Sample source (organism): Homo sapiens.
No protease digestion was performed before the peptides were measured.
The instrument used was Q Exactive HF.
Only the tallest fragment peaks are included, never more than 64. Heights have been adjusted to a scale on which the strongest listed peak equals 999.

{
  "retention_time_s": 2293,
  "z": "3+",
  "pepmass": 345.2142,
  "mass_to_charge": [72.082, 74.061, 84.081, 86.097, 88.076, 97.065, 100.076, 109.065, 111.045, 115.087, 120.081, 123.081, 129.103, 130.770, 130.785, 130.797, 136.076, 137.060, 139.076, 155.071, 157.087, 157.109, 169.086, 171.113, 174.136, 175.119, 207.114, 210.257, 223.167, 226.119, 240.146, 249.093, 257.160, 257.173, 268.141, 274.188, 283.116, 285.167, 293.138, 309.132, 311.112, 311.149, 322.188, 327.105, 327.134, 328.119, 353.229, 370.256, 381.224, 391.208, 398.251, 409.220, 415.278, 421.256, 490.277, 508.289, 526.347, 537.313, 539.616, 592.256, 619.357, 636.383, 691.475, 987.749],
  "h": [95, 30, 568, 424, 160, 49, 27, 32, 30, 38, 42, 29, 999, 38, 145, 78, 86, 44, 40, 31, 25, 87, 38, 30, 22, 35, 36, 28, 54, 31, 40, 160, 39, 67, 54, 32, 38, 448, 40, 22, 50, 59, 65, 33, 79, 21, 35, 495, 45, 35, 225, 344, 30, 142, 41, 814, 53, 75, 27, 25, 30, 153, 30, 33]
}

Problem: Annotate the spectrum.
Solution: Imm-V = 72.082, Imm-K-NH3 = 84.081, Imm-L/I = 86.097, y1-H2O = 100.076, Imm-F = 120.081, y2-NH3 = 257.160, a2 = 257.173, b2-NH3 = 268.141, y2 = 274.188, b2 = 285.167, a3 = 370.256, b3-NH3 = 381.224, int. SFR = 391.208, b3 = 398.251, y3 = 421.256, y4-H2O = 490.277, y4 = 508.289, b4 = 526.347, y5-NH3 = 619.357, y5 = 636.383

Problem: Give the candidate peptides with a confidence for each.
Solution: RQIKSFRV
Probability: 99%
Alternative assignments: n/a

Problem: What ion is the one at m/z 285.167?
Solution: The ion at m/z 285.167 is b2, corresponding to the first 2 residues (RQ), charge 1+.

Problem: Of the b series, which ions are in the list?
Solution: b2, b3 and b4.

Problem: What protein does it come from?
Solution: Spectrin alpha chain, non-erythrocytic 1 (SPTAN1, Q13813), residues 2155 to 2162.

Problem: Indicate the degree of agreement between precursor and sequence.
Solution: The expected m/z is 345.2137, making the error +1.5 ppm.